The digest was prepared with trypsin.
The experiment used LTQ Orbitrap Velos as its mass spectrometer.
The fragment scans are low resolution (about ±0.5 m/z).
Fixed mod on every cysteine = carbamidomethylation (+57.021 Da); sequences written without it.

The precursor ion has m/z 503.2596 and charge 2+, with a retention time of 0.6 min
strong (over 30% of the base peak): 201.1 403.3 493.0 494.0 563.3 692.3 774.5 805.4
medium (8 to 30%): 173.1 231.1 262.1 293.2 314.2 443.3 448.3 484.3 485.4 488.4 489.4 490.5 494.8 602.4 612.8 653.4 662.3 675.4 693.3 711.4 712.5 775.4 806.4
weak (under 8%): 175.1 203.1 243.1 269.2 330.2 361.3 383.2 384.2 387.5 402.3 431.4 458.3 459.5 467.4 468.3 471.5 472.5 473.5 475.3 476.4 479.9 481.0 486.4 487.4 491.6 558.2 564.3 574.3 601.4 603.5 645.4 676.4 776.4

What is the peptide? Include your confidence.
SLIEDSVSR [firm, 99%]

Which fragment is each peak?
173.1 a2; 175.1 y1; 201.1 b2; 262.1 y2; 314.2 b3; 361.3 y3; 403.3 y7++; 443.3 b4; 448.3 y4; 563.3 y5; 564.3 y5 13C; 645.4 b6; 692.3 y6; 693.3 y6 13C; 805.4 y7; 806.4 y7 13C

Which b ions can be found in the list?
b2, b3, b4 and b6.

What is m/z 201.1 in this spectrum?
m/z 201.1 represents b2, namely the first 2 residues (SL), charge 1+.

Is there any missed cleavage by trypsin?
Missed cleavages: none.

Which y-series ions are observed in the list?
y1, y2, y3, y4, y5, y6 and y7.